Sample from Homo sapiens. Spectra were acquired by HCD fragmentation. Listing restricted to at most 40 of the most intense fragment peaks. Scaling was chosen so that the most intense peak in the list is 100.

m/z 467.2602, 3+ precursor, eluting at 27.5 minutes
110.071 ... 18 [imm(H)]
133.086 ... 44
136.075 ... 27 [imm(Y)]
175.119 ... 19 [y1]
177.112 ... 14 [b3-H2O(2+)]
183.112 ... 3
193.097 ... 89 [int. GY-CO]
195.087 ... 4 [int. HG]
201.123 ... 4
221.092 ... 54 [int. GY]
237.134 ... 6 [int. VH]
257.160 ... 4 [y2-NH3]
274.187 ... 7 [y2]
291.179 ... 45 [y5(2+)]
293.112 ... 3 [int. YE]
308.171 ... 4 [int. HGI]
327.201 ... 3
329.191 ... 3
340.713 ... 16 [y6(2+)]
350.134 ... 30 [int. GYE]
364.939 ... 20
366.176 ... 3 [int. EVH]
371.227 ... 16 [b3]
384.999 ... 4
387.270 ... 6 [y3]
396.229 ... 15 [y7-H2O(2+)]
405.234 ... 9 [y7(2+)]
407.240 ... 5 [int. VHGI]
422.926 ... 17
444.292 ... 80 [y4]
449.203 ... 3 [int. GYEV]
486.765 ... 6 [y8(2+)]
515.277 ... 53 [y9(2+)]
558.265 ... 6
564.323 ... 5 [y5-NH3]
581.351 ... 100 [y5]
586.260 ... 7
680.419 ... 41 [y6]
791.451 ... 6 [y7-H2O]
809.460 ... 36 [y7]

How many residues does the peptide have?
12 residues.

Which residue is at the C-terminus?
Arginine, written R.

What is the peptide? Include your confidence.
* LEKGYEVHGIVR - 0.99